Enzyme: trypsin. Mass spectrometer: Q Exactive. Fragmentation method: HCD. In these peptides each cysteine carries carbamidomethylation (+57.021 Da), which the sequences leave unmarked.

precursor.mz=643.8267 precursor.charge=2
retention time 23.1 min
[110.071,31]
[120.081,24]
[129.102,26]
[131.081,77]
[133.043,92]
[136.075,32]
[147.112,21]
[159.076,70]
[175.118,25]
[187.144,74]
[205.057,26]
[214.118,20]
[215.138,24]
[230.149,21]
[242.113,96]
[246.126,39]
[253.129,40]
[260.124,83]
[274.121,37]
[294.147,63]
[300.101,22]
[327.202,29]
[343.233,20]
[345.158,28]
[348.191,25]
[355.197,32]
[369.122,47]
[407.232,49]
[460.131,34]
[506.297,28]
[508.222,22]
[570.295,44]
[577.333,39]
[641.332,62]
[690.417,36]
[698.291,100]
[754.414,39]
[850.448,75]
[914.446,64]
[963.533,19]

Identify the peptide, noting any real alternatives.
SATLCIAYLM[Oxidation]K 98%

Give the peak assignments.
y1+ 147.112 | y2+ 294.147 | y3+ 407.232 | y4+ 570.295 | y5+ 641.332 | y6+ 754.414 | y7+ 914.446 | b2+ 159.076 | b3+ 260.124 | y1-H2O+ 129.102 | y2-CH4SO+ 230.149 | y3-CH4SO+ 343.233 | y4-CH4SO+ 506.297 | y5-CH4SO+ 577.333 | y6-CH4SO+ 690.417 | y7-CH4SO+ 850.448 | y8-CH4SO+ 963.533 | b3-H2O+ 242.113 | b4-H2O+ 355.197 | a2+ 131.081 | TL-CO internal 187.144 | TL internal 215.138 | LC-CO internal 246.126 | LC internal 274.121 | CIA internal 345.158 | IAY internal 348.191 | CIAY internal 508.222 | immonium C(cam) 133.043 | immonium Y 136.075

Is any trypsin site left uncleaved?
No missed cleavages.